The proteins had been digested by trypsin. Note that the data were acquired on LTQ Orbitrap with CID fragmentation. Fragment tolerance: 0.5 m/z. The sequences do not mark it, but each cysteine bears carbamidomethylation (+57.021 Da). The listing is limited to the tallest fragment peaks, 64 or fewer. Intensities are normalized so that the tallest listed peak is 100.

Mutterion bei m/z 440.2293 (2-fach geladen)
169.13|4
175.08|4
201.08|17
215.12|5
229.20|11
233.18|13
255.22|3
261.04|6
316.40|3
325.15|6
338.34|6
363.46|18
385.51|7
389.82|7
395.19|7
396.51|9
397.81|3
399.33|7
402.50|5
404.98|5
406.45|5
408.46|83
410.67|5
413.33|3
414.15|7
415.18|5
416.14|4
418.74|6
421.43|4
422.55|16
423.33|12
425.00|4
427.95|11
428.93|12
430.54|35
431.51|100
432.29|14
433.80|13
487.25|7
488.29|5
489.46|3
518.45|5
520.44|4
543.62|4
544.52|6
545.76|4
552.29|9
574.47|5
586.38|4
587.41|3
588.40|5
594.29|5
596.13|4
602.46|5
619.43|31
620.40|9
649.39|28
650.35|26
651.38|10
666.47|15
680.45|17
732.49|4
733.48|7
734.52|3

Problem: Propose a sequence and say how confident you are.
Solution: KTNSSTNK
Certainty: 85%
Runners-up: something unlisted (prob. 15%)

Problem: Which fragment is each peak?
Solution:
  316.40 a3
  413.33 b4-H2O
  431.51 parent-H2O²⁺
  602.46 b6-NH3
  619.43 b6
  620.40 b6+i

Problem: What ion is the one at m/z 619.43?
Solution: The m/z 619.43 peak is b6, meaning the first 6 residues (KTNSST), charge 1+.

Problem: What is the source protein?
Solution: von Willebrand factor A domain-containing protein 5A (Vwa5a, Q99KC8), residues 666 to 673.